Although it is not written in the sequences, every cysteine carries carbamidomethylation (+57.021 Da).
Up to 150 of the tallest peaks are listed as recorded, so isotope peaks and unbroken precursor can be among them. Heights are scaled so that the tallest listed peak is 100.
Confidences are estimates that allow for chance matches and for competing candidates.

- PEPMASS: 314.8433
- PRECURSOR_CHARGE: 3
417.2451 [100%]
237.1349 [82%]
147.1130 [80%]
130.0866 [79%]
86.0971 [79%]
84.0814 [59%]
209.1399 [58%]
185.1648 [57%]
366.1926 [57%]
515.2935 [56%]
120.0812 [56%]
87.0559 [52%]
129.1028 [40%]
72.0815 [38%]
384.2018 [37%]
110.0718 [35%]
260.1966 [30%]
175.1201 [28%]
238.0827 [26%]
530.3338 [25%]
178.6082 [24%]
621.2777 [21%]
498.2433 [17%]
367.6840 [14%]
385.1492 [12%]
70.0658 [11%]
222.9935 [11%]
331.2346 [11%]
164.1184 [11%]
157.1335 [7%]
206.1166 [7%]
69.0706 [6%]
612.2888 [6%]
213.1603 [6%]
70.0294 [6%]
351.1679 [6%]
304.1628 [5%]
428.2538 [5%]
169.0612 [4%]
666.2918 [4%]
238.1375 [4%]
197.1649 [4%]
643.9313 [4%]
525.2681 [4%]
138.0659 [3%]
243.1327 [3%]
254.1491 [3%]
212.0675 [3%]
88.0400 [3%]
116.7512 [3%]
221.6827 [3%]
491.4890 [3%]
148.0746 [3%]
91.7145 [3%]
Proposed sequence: HVFNNAIK (confident, 99%)
PTMs: none
Formula: C43H67N13O11
Intensity explained: 63%
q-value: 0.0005
Order not shown by the fragments: H1-V2
Labelled peaks: y1 (147.1130) | y2 (260.1966) | y3 (331.2346) | b2 (237.1349) | b3 (384.2018) | b4 (498.2433) | b5 (612.2888) | y1-H2O (129.1028) | y1-NH3 (130.0866) | y4-NH3 (428.2538) | b3-H2O (366.1926) | a2 (209.1399) | immonium V (72.0815) | immonium K-NH3 (84.0814) | immonium L/I (86.0971) | immonium N (87.0559) | immonium H (110.0718) | immonium F (120.0812) | b2 isotope (238.1375)

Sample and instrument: Species: Verticillium dahliae JR2. Sample conditions: strain: JR2; material: mycelium; medium: simulated xylem medium; time: 2 days; extract: GFP pull-down eluate. Proteolysis: trypsin. MS used: Q Exactive HF. Charge deconvolution was applied to those fragments whose charge was readable.